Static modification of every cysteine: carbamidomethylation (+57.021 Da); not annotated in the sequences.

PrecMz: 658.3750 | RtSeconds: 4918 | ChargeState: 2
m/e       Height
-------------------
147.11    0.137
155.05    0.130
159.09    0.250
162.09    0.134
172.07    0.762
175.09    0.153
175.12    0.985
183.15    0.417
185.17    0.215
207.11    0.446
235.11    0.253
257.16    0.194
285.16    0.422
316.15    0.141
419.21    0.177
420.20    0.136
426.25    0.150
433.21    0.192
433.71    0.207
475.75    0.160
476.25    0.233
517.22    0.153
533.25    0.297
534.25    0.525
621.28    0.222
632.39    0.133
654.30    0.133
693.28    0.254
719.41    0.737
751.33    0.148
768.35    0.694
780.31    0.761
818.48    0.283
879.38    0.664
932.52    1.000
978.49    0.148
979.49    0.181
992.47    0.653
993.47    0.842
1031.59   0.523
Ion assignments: 175.12 (y_1+ +R), 719.41 (y_7+), 818.48 (y_8+ +V), 932.52 (y_9+ +N), 1031.59 (y_10+ +V), 172.07 (b_2+ +GN), 285.16 (b_3+ +I), 155.05 (b_2-NH3+), 257.16 (a_3+)
Assignment: GNIVNVSSVTGLR
Estimated confidence: very strong, 99%
Precursor mass error: +7.5 ppm
Share of listed intensity explained: 35%
Cleavages seen: 6 of 12
Source protein: Short-chain dehydrogenease/reductase 2 (692845, Q2F651)
Location: 135-147
Observed mass: 1314.735 Da
Stretches of unproven order: G1-N2, S7-L12
Apparently also in the isolation window: FSPNHANPIIVSCGWDR, charge 3, m/z 657.32; its peaks: 235.11 (b_2+), 533.25 (y_4+), 654.30 (b_6+), 693.28 (y_5+), 768.35 (b_7+), 780.31 (y_6+), 879.38 (y_7+), 978.49 (b_9+), 992.47 (y_8+)

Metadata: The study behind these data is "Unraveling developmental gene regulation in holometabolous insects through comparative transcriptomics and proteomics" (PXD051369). The sample was obtained from Bombyx mori. Experimental condition: material: whole animal; time: egg, freshly laid (white); stage: egg. The peptides come from proteins digested with trypsin. Tandem mass spectra were obtained on Orbitrap Exploris 480 by means of HCD fragmentation.